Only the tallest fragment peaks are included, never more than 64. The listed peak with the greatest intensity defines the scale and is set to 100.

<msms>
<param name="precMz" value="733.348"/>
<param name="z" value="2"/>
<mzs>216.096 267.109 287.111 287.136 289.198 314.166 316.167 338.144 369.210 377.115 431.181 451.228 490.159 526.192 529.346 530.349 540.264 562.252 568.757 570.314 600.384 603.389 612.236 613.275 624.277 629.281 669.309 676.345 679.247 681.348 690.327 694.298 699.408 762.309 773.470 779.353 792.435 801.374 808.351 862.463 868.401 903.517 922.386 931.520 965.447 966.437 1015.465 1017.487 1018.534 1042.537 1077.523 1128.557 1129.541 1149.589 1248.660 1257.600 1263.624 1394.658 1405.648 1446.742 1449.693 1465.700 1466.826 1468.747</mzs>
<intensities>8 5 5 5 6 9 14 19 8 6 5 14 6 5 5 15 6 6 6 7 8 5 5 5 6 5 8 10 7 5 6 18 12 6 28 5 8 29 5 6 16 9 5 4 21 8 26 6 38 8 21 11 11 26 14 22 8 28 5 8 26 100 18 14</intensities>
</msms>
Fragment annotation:
| m/z | ion |
|---|---|
| 1465.700 | p |
| 1394.658 | y11 |
| 1015.465 | y8 |
| 1257.600 | y10 |
| 338.144 | b3 |
| 868.401 | y7 |
| 451.228 | b4 |
| 1128.557 | y9 |
| 669.309 | y5 |
| 540.264 | y4 |
Candidate: AHELFQAEMFSR
ID confidence: 0.99
Other contenders: none in contention
Modifications: none
Molecular formula: C65H96N18O19S
Bonds covered: 7 of 11
Protein match: Nesprin-1 (SYNE1, Q8NF91)
Protein positions: 7496-7507
Protein's organism: Homo sapiens
Observed mass: 1464.681 Da
Residues the ladder does not order: Q6-A7, M9-R12

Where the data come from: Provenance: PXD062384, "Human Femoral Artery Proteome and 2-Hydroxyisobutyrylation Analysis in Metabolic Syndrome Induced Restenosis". Organism of origin: Homo sapiens. Digestion protease: trypsin. The mass spectrometer was timsTOF Pro. The software merged each recognised isotope cluster into one peak at charge 1.